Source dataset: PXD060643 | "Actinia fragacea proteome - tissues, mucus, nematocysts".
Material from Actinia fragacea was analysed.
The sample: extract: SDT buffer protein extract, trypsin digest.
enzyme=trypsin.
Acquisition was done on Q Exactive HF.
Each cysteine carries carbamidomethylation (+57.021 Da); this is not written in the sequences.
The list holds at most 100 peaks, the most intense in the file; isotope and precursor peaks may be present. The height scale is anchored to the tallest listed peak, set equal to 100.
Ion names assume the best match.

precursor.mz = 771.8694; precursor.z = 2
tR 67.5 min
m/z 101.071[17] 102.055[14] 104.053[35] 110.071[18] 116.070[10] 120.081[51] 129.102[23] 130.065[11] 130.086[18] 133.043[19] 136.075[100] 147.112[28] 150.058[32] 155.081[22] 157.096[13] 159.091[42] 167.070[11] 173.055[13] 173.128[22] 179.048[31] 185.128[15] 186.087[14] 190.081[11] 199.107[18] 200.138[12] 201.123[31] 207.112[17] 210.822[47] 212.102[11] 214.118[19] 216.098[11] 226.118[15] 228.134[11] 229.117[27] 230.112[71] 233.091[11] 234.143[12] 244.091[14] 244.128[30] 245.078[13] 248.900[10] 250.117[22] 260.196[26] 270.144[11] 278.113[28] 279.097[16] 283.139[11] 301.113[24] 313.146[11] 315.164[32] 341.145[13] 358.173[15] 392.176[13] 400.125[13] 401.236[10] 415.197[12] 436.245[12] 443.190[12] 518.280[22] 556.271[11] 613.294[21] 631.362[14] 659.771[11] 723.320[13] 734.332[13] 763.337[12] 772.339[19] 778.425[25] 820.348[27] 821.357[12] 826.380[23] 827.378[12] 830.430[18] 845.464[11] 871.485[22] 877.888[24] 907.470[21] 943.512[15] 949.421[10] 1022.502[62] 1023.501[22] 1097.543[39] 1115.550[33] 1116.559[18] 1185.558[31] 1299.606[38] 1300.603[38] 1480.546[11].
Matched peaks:
ion	m/z
imm E	102.055
imm F	120.081
y1-H2O	129.102
y1-NH3	130.086
imm Y	136.075
y1	147.112
b3-H2O	226.118
b3	244.128
y2	260.196
b4-NH3	341.145
b4	358.173
y4	518.280
y5	631.362
y6	778.425
y7	907.470
y8	1022.502
y8 M+1	1023.501
y9	1185.558
y10	1299.606
y10 M+1	1300.603
Best match: SGVNYDEFLEELK
Assignment confidence: 99%
Modifications: none | Molecular formula: C69H103N15O25 | Theoretical neutral mass: 1541.7250 Da | Precursor mass error: -0.5 ppm | Cleavages seen: 9 of 12 | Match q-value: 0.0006 | Protein match: Coactosin-like protein (LOC116289870, A0A6P8HC14) | Protein positions: 41-53 | Precursor neutral mass: 1541.724 Da | Order not fixed by the main ion series: S1-V3